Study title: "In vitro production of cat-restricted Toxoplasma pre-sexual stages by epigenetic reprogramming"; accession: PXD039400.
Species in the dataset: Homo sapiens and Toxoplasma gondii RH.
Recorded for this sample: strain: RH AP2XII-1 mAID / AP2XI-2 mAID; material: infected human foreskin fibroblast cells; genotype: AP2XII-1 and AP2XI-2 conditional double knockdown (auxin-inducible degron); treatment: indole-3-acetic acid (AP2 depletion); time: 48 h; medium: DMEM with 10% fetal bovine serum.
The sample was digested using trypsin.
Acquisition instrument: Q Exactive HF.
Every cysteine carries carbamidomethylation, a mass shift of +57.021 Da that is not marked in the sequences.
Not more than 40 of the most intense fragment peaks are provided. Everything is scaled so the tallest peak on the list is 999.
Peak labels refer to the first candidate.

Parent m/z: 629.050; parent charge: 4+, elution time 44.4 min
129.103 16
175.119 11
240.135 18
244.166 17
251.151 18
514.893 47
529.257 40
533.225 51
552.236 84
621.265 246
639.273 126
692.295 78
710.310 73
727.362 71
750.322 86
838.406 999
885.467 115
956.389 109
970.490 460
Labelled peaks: 129.103: y_1-H2O; 244.166: y_2; 251.151: b_2; 552.236: b_5; 621.265: b_6-H2O; 639.273: b_6; 692.295: b_7-H2O; 710.310: b_7; 838.406: y_16(2+); 970.490: y_9
Sequence: HLDADSAQPSASPEHPASDREAPK
ID confidence: high
Other possibilities: none close
Formula: C104H161N33O40 | Theoretical neutral mass: 2512.1579 Da | Matched intensity: 79% | Bonds covered: 7 of 23 | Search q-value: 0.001 | From protein: Oxidation resistance protein 1 (TGRH88_068640, A0A7J6K0W2) | Residues: 780-803 | Protein's organism: Toxoplasma gondii